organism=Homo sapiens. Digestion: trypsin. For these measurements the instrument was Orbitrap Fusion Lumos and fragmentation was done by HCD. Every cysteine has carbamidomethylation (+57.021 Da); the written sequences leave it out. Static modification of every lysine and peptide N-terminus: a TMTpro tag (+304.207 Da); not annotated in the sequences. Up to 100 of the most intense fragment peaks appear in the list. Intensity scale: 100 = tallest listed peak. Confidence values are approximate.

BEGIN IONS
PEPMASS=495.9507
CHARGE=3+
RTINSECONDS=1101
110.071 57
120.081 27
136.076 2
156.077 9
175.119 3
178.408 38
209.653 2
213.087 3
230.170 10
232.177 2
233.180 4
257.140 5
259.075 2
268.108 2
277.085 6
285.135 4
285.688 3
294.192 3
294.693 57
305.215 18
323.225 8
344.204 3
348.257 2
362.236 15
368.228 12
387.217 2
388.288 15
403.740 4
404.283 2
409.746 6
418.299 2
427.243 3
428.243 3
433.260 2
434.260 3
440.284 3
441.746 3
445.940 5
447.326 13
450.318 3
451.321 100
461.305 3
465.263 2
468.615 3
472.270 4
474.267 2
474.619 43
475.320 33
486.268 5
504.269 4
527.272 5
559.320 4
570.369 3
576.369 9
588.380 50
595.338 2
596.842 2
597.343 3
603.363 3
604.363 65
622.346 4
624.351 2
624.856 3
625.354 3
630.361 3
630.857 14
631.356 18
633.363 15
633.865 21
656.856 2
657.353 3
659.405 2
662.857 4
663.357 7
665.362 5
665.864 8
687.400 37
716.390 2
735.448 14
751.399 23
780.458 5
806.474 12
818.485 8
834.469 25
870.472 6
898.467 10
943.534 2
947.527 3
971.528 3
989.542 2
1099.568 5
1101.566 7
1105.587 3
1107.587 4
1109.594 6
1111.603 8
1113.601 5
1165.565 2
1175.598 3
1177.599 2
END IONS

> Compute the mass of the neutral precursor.
1484.830 Da, which is the difference m/z − 1.00728 multiplied by 3.

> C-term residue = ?
Lysine, K.

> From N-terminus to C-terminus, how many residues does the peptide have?
7 residues long.

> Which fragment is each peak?
y1 (451.321); b3 (604.363); y2^2+ (294.693); immonium H (110.071); y2 (588.380); precursor-64^3+ (474.619); b4-64 (687.400); b2 (475.320); immonium F (120.081); b5-64 (834.469); b4 (751.399); whole tag (305.215); b1 (362.236); y3 (735.448); a2 (447.326); y3^2+ (368.228); b5 (898.467); a3 (576.369); y4-64 (818.485); a5 (870.472); EM[Oxidation] internal (277.085); y4-64^2+ (409.746); FH-28 internal (257.140); FH internal (285.135); y6-17 (1107.587); y4^2+ (441.746); b6-64 (971.528); y5-64 (947.527); y2-18 (570.369); EM[Oxidation]-18 internal (259.075)

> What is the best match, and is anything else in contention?
GIEM[Oxidation]FHK
Confidence in the match: 0.99

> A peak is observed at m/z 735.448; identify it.
The peak at m/z 735.448 is assigned to y3, which represents the last 3 residues (FHK), charge 1+.